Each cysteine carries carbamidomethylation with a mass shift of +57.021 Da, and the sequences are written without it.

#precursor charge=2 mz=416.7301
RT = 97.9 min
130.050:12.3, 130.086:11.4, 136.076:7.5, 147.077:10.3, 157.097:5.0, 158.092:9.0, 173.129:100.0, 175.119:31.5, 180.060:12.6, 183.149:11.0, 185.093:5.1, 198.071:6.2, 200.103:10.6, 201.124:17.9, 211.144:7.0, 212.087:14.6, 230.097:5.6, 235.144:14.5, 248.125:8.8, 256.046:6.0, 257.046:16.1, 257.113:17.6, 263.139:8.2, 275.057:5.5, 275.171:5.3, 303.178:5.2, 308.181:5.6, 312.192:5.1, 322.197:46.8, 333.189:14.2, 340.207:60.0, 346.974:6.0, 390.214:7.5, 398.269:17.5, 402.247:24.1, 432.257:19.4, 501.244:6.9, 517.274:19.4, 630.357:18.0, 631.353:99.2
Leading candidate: TTIDVAGR
Estimated probability: 99%
Runners-up: n/a
Modifications: none
Chemical formula: C34H61N11O13
Theoretical neutral mass: 831.4450 Da
Matched intensity: 16%
Bond coverage: 5 of 7
Organism: Mycobacterium tuberculosis
Annotation: y1-NH3 158.092 | y1 175.119 | b2-H2O 185.093 | y3 303.178 | y4 402.247 | y5 517.274 | y6 630.357

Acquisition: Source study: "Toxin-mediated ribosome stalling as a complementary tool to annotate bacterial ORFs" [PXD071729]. The biological material was derived from Mycobacterium tuberculosis H37Rv. Enzymatic digestion was performed using trypsin. Instrument used: Orbitrap Eclipse.